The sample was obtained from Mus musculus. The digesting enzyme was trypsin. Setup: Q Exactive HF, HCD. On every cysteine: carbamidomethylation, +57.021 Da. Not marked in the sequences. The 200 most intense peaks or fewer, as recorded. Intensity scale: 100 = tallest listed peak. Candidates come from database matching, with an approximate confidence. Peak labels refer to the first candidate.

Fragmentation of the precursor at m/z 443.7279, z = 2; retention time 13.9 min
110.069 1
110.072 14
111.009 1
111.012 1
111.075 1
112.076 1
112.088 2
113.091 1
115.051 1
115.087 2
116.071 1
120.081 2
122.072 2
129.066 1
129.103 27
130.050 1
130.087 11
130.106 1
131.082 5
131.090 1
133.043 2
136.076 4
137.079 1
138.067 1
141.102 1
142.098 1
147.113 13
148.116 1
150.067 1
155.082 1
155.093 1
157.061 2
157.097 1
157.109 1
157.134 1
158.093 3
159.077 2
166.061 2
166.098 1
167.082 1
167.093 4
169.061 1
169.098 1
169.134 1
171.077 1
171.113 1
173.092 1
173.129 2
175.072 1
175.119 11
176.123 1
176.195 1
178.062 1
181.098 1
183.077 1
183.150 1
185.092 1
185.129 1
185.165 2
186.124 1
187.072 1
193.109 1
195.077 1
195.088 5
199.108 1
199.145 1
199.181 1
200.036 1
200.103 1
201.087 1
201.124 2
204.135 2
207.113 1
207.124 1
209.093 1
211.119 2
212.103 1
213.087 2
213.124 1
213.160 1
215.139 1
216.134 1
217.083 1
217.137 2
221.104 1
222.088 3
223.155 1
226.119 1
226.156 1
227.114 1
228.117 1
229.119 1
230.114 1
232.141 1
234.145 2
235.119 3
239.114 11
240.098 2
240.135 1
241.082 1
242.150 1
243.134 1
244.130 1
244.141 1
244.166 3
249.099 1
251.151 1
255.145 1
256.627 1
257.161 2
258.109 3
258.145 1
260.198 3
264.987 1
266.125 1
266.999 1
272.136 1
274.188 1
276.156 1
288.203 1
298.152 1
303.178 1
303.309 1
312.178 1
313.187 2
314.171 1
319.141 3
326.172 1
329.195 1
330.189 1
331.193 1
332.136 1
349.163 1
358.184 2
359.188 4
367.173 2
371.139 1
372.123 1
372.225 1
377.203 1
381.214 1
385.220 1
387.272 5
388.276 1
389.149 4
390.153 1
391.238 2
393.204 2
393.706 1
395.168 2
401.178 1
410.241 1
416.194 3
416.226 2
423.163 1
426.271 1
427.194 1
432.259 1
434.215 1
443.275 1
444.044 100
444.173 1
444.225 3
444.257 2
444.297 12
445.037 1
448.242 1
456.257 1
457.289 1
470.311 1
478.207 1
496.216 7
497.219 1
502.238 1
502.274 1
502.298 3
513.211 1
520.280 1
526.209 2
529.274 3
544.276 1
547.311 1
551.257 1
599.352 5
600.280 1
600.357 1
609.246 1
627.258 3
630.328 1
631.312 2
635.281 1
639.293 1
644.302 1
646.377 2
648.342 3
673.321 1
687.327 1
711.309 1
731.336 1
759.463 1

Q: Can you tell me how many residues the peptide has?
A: Residue count: 7.

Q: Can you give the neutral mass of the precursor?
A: The neutral mass is 885.441 Da, from (m/z − 1.00728) × 2.

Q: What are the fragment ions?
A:
147.113 y1 +K
260.198 y2 +I
391.238 y3 +M
520.280 y4 +E
648.342 y5 +Q
393.204 y6++ +H
239.114 b2 +TH
367.173 b3 +Q
496.216 b4 +E
627.258 b5 +M
129.103 y1-H2O
130.087 y1-NH3
502.274 y4-H2O
630.328 y5-H2O
631.312 y5-NH3
221.104 b2-H2O
349.163 b3-H2O
478.207 b4-H2O
240.098 b4-NH3++
609.246 b5-H2O
211.119 a2
371.139 internal-QEM-H2O
389.149 internal-QEM
395.168 internal-HQE
502.238 internal-QEMI
526.209 internal-HQEM
110.072 imm(H)
111.075 imm(H) M+1
130.106 y1-H2O M+1
131.090 y1-NH3 M+1
148.116 y1 M+1
390.153 internal-QEM M+1
393.706 y6++ M+1
497.219 b4 M+1

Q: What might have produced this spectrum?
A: THQEMIK, near certain, 99%

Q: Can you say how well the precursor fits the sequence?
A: The m/z calculates to 443.7262, so the error is +3.8 ppm.